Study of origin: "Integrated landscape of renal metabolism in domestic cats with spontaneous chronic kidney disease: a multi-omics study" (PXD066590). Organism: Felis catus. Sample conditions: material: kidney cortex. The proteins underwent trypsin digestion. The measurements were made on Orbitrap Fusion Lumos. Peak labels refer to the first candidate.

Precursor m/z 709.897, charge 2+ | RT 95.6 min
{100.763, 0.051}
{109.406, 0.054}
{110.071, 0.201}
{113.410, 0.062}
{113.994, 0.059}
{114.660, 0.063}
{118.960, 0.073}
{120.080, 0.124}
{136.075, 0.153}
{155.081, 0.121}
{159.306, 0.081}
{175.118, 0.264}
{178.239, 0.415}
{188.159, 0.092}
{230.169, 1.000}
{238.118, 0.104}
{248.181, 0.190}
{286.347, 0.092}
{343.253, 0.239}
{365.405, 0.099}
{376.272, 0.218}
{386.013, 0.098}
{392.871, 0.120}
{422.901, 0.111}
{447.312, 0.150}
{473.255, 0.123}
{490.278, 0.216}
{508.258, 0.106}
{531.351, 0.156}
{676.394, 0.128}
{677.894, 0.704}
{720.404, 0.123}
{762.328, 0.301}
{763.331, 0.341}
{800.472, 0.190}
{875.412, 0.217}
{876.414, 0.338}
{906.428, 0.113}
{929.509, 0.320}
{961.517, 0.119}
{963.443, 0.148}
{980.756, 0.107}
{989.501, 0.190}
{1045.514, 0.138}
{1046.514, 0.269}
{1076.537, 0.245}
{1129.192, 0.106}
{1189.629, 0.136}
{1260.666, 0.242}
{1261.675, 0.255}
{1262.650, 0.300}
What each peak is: 175.118 = y1 | 490.278 = y4 | 906.428 = y8 | 963.443 = y9 | 1076.537 = y10 | 343.253 = b1 | 800.472 = b6 | 929.509 = b7 | 473.255 = y4-NH3 | 120.080 = imm F | 230.169 = cleaved tag
Candidate peptides:
1. [+229.1629]-ILGSEAEPAFR: 99%
Calculated monoisotopic mass: 1417.7768 Da; Bonds covered: 6 of 10; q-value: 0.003; Source protein: Glutathione peroxidase (GPX8, A0ABI7Z2H2); Residues: 142-152; Stretches of unproven order: S4-A6, P8-F10